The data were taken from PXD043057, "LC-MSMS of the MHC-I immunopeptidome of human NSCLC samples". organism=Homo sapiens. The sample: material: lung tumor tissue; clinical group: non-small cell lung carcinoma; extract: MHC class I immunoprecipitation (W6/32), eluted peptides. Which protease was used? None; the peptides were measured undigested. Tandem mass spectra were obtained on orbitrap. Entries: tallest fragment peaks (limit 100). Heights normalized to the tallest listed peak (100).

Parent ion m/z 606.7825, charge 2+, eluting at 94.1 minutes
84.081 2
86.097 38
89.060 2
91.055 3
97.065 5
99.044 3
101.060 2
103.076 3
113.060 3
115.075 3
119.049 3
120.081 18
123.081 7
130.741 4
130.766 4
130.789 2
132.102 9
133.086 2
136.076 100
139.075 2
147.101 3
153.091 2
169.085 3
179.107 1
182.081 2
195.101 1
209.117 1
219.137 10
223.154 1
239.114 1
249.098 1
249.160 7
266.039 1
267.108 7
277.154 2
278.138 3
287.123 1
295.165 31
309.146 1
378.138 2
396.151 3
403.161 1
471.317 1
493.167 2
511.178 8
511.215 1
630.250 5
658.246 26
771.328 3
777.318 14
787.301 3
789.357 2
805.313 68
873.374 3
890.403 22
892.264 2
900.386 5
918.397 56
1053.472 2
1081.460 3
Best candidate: HEEDFFLYI (confident)
Formula: C59H77N11O17; Calculated monoisotopic mass: 1211.5499 Da; Intensity explained: 81%; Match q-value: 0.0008; Protein's organism: Homo sapiens; Precursor neutral mass: 1211.550 Da; Residues whose order the peaks leave open: H1-E2
What each peak is: [(132.102, "y(1)"), (295.165, "y(2)"), (267.108, "b(2)"), (396.151, "b(3)"), (511.178, "b(4)"), (658.246, "b(5)"), (805.313, "b(6)"), (403.161, "b(6)^2"), (918.397, "b(7)"), (1081.460, "b(8)"), (277.154, "y(2)-H2O"), (249.098, "b(2)-H2O"), (378.138, "b(3)-H2O"), (493.167, "b(4)-H2O"), (787.301, "b(6)-H2O"), (900.386, "b(7)-H2O"), (239.114, "a(2)"), (630.250, "a(5)"), (777.318, "a(6)"), (890.403, "a(7)"), (1053.472, "a(8)"), (86.097, "imm. L/I"), (120.081, "imm. F"), (136.076, "imm. Y")]